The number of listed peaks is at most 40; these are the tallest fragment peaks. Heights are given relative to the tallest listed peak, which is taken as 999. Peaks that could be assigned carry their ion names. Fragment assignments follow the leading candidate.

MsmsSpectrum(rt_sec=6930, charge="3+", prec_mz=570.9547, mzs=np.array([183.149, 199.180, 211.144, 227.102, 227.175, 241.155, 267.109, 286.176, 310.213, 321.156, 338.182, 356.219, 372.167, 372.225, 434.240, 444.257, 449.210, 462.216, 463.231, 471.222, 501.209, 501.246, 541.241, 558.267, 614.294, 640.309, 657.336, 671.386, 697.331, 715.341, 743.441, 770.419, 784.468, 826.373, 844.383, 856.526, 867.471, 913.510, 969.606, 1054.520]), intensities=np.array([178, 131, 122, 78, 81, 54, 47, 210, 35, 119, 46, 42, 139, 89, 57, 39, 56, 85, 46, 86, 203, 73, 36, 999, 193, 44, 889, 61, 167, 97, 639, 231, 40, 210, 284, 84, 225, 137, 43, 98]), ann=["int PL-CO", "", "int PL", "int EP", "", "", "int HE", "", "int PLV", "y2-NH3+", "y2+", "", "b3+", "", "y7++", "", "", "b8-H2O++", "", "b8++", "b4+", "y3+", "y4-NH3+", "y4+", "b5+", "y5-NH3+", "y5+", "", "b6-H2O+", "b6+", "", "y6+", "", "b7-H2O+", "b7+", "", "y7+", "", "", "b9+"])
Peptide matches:
* AYHELTEPLVGYYR - firm, 99%
Mods: none | Chemical formula: C80H115N19O23 | Monoisotopic mass: 1709.8413 Da | Cleavages seen: 10 of 13 | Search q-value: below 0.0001 | From protein: Adenylate kinase (adk, Q8KD69) | Protein positions: 170-183 | Species: Chlorobaculum tepidum | Precursor neutral mass: 1709.842 Da | Residues whose order the peaks leave open: A1-H3, Y13-R14
Probably mixed in: TALLPTVTAVR, 2+, precursor 571.35. Ions: 286.176: b3+ | 743.441: y7+ | 856.526: y8+ | 969.606: y9+

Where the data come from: The biological source of the sample is Chlorobaculum tepidum TLS. The sample: material: whole cell lysate; time: 40 hours post incubation. Protein digestion was performed with trypsin. Peptide fragmentation: HCD.